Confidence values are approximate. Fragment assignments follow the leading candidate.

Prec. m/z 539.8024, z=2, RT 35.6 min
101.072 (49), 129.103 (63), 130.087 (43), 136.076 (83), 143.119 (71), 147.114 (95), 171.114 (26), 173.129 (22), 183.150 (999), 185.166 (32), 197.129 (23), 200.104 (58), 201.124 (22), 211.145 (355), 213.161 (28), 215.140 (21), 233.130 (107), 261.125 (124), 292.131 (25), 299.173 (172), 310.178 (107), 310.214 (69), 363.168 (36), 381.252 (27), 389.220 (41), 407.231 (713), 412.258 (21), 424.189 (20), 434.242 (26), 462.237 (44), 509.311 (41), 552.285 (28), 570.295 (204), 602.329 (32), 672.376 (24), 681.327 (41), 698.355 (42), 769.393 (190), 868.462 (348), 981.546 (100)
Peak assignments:
m/z 147.114: y1 +K
m/z 310.178: y2 +Y
m/z 407.231: y3 +P
m/z 570.295: y4 +Y
m/z 698.355: y5 +Q
m/z 769.393: y6 +A
m/z 868.462: y7 +V
m/z 981.546: y8 +I
m/z 211.145: b2 +PI
m/z 310.214: b3 +V
m/z 381.252: b4 +A
m/z 509.311: b5 +Q
m/z 672.376: b6 +Y
m/z 129.103: y1-H2O
m/z 130.087: y1-NH3
m/z 389.220: y3-H2O
m/z 552.285: y4-H2O
m/z 681.327: y5-NH3
m/z 183.150: a2
m/z 143.119: internal-VA-CO
m/z 171.114: internal-VA
m/z 185.166: internal-IV-CO
m/z 200.104: internal-AQ
m/z 213.161: internal-IV
m/z 233.130: internal-YP-CO
m/z 261.125: internal-YP
m/z 292.131: internal-QY
m/z 299.173: internal-VAQ
m/z 363.168: internal-AQY
m/z 412.258: internal-IVAQ
m/z 424.189: internal-YPY
m/z 462.237: internal-VAQY
m/z 101.072: Imm-Q
m/z 136.076: Imm-Y
Likeliest peptide: PIVAQYPYK
ID confidence: 0.99
Elemental formula: C53H79N11O13; Precursor mass error: +4.0 ppm; Intensity explained: 97%; Cleavages seen: 8 of 8; Source protein: Titin (TTN, Q8WZ42); Protein's organism: Homo sapiens; Observed mass: 1077.590 Da

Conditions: Taxonomy: Homo sapiens. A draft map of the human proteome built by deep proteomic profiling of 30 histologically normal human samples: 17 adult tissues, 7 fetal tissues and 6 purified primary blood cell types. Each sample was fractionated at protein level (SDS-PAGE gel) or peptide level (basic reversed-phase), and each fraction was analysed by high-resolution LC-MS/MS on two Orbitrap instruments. Conditions of this sample: clinical group: histologically normal; time: adult; material: heart; extract: basic reversed-phase peptide fractionation; method: basic reversed-phase fractionation, LTQ Orbitrap Velos; fraction: 13. Fragmentation | HCD.